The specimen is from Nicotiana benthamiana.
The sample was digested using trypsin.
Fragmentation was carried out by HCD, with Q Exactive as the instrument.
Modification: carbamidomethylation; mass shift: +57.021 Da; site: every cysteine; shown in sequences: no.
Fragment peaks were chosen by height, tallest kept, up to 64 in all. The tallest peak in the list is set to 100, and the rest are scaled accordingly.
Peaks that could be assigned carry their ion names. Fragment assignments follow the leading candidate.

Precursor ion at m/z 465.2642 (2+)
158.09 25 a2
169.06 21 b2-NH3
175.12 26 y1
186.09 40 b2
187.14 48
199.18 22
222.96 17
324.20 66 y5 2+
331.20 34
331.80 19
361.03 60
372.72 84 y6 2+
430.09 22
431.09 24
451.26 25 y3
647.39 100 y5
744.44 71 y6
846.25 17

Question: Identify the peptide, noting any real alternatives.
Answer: ANPPVIYR (prob. 0.95)